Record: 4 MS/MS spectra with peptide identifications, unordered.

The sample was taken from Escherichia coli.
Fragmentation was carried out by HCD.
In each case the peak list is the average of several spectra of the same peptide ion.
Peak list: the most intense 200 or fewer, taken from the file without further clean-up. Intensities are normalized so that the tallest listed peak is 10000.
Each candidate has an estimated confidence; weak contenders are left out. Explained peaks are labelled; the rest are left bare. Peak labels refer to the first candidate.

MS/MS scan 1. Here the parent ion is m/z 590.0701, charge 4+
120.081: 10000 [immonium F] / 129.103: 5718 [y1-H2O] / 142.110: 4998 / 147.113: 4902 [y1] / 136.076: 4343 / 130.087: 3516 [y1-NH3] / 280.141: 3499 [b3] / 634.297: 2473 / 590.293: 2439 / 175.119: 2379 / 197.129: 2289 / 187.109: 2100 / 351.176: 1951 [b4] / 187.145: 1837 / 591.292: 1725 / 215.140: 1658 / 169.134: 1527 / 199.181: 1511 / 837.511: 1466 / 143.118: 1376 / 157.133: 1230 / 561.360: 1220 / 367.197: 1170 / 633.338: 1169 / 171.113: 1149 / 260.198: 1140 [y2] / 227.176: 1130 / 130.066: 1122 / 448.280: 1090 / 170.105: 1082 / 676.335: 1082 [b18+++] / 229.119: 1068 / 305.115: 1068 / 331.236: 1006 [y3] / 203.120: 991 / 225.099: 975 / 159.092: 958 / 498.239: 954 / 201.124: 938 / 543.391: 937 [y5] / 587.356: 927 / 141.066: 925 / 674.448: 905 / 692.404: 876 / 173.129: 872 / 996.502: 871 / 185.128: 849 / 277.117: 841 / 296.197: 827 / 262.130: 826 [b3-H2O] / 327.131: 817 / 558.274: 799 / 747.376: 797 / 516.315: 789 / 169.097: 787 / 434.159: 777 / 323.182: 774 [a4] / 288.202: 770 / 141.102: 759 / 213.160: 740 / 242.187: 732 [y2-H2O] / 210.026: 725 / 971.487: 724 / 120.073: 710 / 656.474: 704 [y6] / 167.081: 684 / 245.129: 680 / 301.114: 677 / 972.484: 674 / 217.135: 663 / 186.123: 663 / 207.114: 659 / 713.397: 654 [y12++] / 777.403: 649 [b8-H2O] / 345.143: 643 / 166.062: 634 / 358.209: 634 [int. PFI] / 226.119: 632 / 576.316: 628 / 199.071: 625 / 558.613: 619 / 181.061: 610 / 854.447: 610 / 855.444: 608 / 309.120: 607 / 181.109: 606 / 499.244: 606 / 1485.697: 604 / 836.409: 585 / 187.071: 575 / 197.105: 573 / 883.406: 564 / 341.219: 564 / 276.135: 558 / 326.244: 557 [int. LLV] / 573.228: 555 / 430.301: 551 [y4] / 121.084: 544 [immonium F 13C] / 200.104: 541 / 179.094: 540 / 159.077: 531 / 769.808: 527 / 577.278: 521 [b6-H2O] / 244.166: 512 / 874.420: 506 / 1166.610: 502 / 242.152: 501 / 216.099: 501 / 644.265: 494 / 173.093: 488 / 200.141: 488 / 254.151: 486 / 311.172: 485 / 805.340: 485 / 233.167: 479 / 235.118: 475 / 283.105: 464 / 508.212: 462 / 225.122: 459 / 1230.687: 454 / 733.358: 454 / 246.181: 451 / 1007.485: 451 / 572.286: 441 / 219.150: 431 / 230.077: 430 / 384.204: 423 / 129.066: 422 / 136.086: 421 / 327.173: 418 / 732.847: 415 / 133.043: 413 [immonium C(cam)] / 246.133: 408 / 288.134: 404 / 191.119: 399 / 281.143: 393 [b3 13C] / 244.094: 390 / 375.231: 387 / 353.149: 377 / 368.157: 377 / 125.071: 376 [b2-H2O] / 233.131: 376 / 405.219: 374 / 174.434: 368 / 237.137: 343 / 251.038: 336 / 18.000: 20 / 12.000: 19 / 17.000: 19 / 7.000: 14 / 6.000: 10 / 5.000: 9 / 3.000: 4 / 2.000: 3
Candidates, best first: {"AAHAPFISHPVEFC[Carbamidomethyl]HLLVALK": "90%"}
PTMs: carbamidomethylation on C14
Molecular formula: C111H169N29O26S
Share of listed intensity explained: 29%
Bonds covered: 9 of 20

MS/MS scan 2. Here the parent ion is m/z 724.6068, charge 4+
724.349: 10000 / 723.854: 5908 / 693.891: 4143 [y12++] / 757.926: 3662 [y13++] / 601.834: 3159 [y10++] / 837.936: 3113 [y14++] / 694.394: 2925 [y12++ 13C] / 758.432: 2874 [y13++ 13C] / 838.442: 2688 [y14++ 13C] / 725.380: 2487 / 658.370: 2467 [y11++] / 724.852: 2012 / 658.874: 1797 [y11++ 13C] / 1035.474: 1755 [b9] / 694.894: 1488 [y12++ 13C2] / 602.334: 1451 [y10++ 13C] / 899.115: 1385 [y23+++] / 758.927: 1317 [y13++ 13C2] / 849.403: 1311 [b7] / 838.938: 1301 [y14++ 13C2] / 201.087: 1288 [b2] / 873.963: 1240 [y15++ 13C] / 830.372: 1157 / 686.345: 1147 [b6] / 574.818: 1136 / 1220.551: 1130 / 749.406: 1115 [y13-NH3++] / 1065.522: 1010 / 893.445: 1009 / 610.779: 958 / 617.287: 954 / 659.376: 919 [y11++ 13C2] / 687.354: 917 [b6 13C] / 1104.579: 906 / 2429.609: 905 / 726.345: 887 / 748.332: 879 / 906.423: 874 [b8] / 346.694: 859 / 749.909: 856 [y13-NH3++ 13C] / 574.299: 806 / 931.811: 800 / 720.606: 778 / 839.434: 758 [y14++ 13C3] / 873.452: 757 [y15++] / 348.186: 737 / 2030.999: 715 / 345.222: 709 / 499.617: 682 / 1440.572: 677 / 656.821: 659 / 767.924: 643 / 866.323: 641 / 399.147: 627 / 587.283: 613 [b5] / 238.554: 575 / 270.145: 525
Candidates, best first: {"AEETRVYGEN[Deamidated]AC[Carbamidomethyl]QALFQSRPEAIVR": "98%"}
PTMs: deamidation on N10 and carbamidomethylation on C12
Molecular formula: C123H195N37O42S
Share of listed intensity explained: 53%
Bonds covered: 12 of 24

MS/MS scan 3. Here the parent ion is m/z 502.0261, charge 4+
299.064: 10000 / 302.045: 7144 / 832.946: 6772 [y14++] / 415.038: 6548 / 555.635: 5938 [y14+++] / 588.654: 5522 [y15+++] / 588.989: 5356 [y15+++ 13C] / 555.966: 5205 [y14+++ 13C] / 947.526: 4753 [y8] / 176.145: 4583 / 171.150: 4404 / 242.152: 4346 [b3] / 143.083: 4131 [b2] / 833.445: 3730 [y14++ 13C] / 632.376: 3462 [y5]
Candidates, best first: {"AAVVTKDHHVDVTDKTLR": "90%"}
PTMs: none
Molecular formula: C86H145N27O28
Share of listed intensity explained: 60%
Bonds covered: 5 of 17

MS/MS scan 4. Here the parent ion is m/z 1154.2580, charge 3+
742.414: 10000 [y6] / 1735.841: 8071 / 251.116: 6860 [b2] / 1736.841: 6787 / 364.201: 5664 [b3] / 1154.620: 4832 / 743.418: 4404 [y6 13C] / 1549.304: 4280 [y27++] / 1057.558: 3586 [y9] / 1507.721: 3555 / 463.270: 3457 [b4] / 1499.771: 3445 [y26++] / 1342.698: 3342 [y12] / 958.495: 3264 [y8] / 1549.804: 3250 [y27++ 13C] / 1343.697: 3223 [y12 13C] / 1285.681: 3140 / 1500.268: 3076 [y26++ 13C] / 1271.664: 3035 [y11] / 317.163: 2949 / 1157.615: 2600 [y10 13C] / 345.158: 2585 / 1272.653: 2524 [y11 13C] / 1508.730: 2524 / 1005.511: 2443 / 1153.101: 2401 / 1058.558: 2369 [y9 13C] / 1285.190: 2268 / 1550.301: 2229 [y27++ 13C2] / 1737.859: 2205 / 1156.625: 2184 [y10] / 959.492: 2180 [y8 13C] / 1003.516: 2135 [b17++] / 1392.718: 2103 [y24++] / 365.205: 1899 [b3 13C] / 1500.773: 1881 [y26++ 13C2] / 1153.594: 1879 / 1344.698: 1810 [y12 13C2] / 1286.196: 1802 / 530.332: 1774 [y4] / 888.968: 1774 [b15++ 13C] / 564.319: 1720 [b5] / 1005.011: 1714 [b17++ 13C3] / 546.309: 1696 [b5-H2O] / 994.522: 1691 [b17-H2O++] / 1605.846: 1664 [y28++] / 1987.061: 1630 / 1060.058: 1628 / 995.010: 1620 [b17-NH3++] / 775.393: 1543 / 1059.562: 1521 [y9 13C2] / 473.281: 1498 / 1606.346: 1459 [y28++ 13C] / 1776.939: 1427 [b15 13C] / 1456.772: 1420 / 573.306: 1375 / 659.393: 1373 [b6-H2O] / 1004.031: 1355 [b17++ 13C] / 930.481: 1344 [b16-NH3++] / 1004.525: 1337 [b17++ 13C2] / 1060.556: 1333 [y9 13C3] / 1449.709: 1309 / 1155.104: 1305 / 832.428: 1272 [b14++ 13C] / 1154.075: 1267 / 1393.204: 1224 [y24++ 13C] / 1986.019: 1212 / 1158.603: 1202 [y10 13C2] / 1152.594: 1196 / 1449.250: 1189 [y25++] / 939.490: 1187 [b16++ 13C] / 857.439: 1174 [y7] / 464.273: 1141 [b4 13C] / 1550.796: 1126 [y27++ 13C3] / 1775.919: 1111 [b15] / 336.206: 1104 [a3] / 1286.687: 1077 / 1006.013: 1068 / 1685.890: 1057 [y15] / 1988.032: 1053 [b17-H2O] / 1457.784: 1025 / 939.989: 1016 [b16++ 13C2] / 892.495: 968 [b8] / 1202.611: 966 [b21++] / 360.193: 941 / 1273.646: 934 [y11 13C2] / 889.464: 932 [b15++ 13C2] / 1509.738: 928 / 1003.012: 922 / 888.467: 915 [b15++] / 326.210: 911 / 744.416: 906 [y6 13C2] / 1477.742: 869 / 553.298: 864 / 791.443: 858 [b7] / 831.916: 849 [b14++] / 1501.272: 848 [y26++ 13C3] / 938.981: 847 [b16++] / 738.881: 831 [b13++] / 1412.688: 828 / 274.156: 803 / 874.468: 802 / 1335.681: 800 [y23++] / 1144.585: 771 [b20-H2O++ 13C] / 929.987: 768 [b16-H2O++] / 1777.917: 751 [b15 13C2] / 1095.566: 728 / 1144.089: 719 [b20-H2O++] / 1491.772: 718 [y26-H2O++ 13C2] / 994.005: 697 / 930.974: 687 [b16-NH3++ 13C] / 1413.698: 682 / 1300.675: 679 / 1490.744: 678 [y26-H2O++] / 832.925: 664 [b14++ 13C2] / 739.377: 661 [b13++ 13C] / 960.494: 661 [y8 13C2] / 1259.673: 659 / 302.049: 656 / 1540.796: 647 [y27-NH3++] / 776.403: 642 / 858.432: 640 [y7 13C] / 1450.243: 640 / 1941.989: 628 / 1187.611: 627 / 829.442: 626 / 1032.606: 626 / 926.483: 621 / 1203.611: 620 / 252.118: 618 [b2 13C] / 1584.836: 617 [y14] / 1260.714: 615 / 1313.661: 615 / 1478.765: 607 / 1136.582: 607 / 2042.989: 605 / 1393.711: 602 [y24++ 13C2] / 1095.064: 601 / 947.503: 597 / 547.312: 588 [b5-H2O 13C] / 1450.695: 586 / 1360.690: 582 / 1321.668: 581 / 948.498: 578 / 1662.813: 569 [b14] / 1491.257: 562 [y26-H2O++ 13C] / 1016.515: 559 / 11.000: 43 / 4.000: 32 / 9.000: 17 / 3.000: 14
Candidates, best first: {"[Acetyl]-AHIVTLNTPSREDWLTQ[Deamidated]LADVVTDPDELLR": "99%"}
PTMs: acetylation on the N-terminus and deamidation on Q17
Molecular formula: C152H242N40O52
Share of listed intensity explained: 62%
Bonds covered: 20 of 29